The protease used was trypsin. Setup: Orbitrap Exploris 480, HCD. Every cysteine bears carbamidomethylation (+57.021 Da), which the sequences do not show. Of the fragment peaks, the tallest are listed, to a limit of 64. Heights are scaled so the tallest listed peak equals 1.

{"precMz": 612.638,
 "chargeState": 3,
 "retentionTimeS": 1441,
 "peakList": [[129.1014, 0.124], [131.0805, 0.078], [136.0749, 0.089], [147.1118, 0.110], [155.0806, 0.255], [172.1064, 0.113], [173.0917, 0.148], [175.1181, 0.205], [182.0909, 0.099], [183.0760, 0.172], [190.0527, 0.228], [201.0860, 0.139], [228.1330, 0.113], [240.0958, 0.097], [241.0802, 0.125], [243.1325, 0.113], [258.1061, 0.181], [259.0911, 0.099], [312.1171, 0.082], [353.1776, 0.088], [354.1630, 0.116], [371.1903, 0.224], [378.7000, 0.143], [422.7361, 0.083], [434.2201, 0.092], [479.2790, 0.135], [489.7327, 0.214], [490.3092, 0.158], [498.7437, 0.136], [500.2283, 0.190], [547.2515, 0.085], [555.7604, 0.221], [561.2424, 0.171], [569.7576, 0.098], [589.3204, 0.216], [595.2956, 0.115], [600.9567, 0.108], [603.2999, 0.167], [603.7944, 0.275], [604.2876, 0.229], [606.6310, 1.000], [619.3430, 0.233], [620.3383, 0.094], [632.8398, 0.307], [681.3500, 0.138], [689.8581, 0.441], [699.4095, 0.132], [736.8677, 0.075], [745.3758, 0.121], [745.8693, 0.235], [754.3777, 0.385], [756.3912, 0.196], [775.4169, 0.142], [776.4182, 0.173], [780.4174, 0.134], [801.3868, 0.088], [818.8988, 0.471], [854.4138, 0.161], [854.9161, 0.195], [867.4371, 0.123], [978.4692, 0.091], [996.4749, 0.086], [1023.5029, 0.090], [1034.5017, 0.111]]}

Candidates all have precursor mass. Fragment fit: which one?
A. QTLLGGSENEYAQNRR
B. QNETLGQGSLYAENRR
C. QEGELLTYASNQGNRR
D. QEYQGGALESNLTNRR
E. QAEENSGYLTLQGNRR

Select E (QAEENSGYLTLQGNRR).

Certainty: 99%
Fragment matches: 136.07 = Y immonium, 172.11 = a2, 173.09 = int(AE-CO), 175.12 = y1, 182.09 = b2-H2O, 183.08 = b2-NH3, 201.09 = int(AE), 241.08 = int(EE-H2O), 243.13 = y4-NH3++, 259.09 = int(EE), 312.12 = b3-NH3, 422.74 = y7++, 479.28 = y8++, 589.32 = y10++, 606.63 = precursor-H2O+++, 632.84 = y11++, 681.35 = y12-NH3++, 689.86 = y12++, 745.38 = y13-H2O++, 745.87 = y13-NH3++, 754.38 = y13++, 818.90 = y14++, 854.41 = y15++, 854.92 = y15++ isotope